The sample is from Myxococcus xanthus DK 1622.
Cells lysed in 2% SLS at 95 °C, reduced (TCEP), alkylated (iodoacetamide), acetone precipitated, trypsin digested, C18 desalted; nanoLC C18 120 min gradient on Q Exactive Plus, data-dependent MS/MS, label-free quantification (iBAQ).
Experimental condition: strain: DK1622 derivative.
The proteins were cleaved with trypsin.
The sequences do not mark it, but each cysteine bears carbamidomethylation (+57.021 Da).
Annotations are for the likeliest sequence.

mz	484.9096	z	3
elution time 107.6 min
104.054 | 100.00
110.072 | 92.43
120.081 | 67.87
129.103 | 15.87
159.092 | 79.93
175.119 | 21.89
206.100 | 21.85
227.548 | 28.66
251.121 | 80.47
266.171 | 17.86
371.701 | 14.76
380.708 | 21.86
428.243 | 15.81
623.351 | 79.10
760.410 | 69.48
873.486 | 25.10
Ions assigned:
mz,ion
104.05,immonium M
110.07,immonium H
120.08,immonium F
159.09,immonium W
175.12,y1
251.12,a2
371.70,y6-18^2
380.71,y6^2
428.24,y7-18^2
623.35,y5
760.41,y6
873.49,y7
First choice: MFDWLHTLFSR, probability 90%
Modifications: none
Monoisotopic mass: 1451.7020 Da
Matched intensity: 89%
From protein: Cell shape-determining protein MreB (mreB, A0A7Y4M679)
Location: 1-11
Organism: Myxococcus xanthus
Neutral mass: 1451.707 Da
Order not fixed by the main ion series: M1-W4, T7-S10